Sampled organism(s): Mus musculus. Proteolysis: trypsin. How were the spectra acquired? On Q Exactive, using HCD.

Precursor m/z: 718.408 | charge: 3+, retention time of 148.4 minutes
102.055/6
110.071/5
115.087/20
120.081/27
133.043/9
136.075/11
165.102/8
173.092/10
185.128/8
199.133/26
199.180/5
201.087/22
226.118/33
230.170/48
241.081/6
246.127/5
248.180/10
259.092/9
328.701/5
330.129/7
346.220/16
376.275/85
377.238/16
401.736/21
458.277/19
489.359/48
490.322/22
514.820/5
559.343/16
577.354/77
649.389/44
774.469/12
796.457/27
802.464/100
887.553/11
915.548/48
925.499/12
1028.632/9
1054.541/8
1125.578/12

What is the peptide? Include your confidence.
1. (+229.16)-FLSPQLIAEEFC(+57.02)LK(+229.16) (very strong)

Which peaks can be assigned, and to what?
102.055: immonium E | 120.081: immonium F | 133.043: immonium C(cam) | 173.092: int. AE-CO | 185.128: int. IA | 201.087: int. AE | 226.118: int. PQ | 230.170: tag ion | 241.081: int. EE-H2O | 259.092: int. EE | 330.129: int. AEE | 376.275: y1 | 377.238: b1 | 489.359: y2 | 490.322: b2 | 559.343: b3-H2O | 577.354: b3 | 649.389: y3 | 774.469: a5 | 796.457: y4 | 802.464: b5 | 887.553: a6 | 915.548: b6 | 925.499: y5 | 1028.632: b7 | 1054.541: y6 | 1125.578: y7

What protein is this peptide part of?
Serine/threonine-protein kinase Nek1 (Nek1, P51954), residues 265 to 278.